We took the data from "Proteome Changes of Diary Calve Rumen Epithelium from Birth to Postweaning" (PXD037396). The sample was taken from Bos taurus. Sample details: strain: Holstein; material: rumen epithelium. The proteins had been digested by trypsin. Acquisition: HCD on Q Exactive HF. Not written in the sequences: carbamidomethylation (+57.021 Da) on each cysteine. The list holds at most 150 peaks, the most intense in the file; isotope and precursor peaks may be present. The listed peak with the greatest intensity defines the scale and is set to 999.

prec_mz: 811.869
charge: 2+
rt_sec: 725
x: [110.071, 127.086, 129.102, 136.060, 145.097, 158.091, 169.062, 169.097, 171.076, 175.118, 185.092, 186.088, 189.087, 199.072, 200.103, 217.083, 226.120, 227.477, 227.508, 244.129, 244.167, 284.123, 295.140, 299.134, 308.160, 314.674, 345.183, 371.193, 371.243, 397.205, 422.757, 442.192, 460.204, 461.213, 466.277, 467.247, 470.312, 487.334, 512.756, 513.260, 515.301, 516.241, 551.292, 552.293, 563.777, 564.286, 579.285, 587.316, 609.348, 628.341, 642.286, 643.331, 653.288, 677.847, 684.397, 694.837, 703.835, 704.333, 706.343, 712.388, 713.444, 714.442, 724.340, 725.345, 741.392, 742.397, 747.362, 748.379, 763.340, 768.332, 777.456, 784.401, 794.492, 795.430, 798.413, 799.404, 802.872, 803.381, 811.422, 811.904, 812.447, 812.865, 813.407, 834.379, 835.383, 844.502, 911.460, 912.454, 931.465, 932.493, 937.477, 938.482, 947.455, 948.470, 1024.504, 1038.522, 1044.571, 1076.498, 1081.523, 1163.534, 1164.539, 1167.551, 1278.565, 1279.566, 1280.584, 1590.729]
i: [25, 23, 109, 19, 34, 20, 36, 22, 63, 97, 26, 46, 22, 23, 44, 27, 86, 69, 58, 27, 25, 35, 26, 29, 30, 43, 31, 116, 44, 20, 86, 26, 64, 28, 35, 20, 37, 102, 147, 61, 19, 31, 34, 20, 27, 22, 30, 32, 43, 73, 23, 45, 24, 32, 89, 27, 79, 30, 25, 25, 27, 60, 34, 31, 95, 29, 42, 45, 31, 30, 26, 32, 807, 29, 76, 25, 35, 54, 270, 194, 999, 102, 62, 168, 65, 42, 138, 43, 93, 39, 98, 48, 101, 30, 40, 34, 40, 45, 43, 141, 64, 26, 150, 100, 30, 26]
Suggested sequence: TDKDSEISCSEPVR
How sure: 0.99
Modifications: only the fixed ones; Elemental formula: C64H107N19O28S; Matched intensity: 20%; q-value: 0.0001; Protein match: Epithelial cell adhesion molecule (EPCAM, Q3T0L5); Residues: 127-140; Species: Bos taurus; Measured neutral mass: 1621.723 Da; Residues whose order the peaks leave open: T1-D2, S10-E11, P12-V13
Labelled peaks: 175.118 -> y1, 371.243 -> y3, 587.316 -> y5, 747.362 -> y6, 834.379 -> y7, 947.455 -> y8, 1076.498 -> y9, 1163.534 -> y10, 1278.565 -> y11, 703.835 -> y12^2, 217.083 -> b2, 345.183 -> b3, 460.204 -> b4, 158.091 -> y1-NH3, 694.837 -> y12-H2O^2, 199.072 -> b2-H2O, 442.192 -> b4-H2O, 189.087 -> a2, 802.872 -> prec-H2O^2, 704.333 -> y12^2 isotope, 835.383 -> y7 isotope, 1164.539 -> y10 isotope, 1279.566 -> y11 isotope